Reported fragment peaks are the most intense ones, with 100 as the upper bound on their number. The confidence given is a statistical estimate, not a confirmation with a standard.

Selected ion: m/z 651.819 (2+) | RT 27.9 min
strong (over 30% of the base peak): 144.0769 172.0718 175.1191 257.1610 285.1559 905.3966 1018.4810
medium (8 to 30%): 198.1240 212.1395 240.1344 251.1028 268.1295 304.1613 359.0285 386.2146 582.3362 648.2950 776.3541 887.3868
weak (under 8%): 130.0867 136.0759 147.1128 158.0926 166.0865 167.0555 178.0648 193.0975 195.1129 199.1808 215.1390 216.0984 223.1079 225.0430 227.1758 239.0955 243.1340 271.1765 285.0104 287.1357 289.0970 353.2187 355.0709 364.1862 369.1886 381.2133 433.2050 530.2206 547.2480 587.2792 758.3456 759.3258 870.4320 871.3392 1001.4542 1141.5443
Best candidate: (+57.02)-NLIEQTNEER, probability 0.80; other, probability 0.20
Peak annotations:
a(1): 144.0769
y(1)-NH3: 158.0926
b(1): 172.0718
y(1): 175.1191
internal LI-CO: 199.1808
internal IE-CO: 215.1390
internal TN: 216.0984
internal LI: 227.1758
internal IE: 243.1340
a(2): 257.1610
b(2)-NH3: 268.1295
b(2): 285.1559
y(2)-NH3: 287.1357
y(2): 304.1613
b(3)-NH3: 381.2133
y(3): 433.2050
y(4)-NH3: 530.2206
y(4): 547.2480
y(5): 648.2950
y(6)-H2O: 758.3456
y(6)-NH3: 759.3258
y(6): 776.3541
b(7): 870.4320
y(7)-H2O: 887.3868
y(7): 905.3966
y(8)-NH3: 1001.4542
y(8): 1018.4810

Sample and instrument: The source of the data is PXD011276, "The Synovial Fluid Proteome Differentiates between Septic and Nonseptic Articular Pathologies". Species of origin: Equus caballus. Experimental condition: material: synovial fluid; health: osteochondrosis; extract: ProteoMiner low-abundance protein enrichment, on-bead tryptic digest. Protein digestion was performed with trypsin. Instrument = Q Exactive.